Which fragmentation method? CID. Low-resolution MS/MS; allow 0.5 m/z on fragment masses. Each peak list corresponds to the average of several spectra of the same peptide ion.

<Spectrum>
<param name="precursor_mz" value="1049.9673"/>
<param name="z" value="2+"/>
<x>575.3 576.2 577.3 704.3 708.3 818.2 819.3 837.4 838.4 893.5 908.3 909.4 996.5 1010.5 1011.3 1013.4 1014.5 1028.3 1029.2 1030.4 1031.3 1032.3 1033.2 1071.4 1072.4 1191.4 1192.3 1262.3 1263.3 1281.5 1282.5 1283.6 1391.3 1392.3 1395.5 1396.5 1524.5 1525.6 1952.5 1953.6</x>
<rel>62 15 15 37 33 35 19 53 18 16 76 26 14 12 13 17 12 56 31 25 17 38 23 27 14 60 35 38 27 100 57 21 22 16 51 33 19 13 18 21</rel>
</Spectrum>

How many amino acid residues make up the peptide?
18 residues.

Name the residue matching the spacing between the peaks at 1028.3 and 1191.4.
Observed 163.1, residue mass 163.1, matched to tyrosine (Y).

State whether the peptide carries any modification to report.
Yes, it bears cyclisation to pyroglutamate on Q1.

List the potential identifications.
Q(pyro)TTNFENPIYAEMDSEVK [secure]

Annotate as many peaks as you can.
708.3 is y6, 837.4 is y7, 908.3 is y8, 1071.4 is y9, 1281.5 is y11, 1395.5 is y12, 1524.5 is y13, 893.5 is y15++, 575.3 is b5, 704.3 is b6, 818.2 is b7, 1028.3 is b9, 1191.4 is b10, 1262.3 is b11, 1391.3 is b12, 1952.5 is b17, 1010.5 is b9-H2O, 1011.3 is b9-NH3, 576.2 is b5 iso1, 819.3 is b7 iso1, 838.4 is y7 iso1, 909.4 is y8 iso1, 1029.2 is b9 iso1, 1072.4 is y9 iso1, 1192.3 is b10 iso1, 1263.3 is b11 iso1, 1282.5 is y11 iso1, 1392.3 is b12 iso1, 1396.5 is y12 iso1, 1525.6 is y13 iso1, 1953.6 is b17 iso1

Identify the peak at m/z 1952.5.
Ion: b17. m/z: 1952.5. Corresponds to the first 17 residues (QTTNFENPIYAEMDSEV), charge 1+.

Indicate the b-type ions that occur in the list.
b5, b6, b7, b9, b10, b11, b12 and b17.

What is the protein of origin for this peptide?
Low-density lipoprotein receptor-related protein 2 (Lrp2, P98158), residues 4597 to 4614.

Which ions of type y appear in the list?
y6, y7, y8, y9, y11, y12, y13 and y15.